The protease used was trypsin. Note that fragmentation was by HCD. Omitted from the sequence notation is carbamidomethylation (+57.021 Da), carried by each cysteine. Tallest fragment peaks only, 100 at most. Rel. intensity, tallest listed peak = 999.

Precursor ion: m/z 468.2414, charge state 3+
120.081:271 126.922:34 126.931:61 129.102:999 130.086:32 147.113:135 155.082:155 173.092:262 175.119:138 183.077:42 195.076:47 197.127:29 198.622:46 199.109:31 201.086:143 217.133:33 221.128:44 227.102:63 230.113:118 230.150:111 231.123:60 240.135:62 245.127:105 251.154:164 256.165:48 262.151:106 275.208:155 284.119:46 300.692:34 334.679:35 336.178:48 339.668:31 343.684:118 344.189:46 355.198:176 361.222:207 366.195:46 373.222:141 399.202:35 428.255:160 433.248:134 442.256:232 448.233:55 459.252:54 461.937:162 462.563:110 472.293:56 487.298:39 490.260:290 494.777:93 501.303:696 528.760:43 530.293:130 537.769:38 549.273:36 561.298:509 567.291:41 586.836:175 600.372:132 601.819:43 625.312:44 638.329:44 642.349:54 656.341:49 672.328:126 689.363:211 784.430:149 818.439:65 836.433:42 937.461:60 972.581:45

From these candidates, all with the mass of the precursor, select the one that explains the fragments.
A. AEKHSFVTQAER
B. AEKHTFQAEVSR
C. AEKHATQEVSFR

Choice B, AEKHTFQAEVSR. Matched fragment ions of the b and y series: 5 for A, 12 for B and 6 for C.

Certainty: 99%
Peak identities: 120.081 -> Imm-F | 173.092 -> a2 | 175.119 -> y1 | 183.077 -> b2-18 | 201.086 -> b2 | 245.127 -> y2-17 | 262.151 -> y2 | 336.178 -> y6-18(2+) | 344.189 -> y3-17 | 361.222 -> y3 | 448.233 -> b4-18 | 462.563 -> parent-17(3+) | 490.260 -> y4 | 528.760 -> y9-18(2+) | 537.769 -> y9(2+) | 549.273 -> b5-18 | 561.298 -> y5 | 567.291 -> b5 | 601.819 -> y10(2+) | 672.328 -> y6-17 | 689.363 -> y6 | 836.433 -> y7 | 937.461 -> y8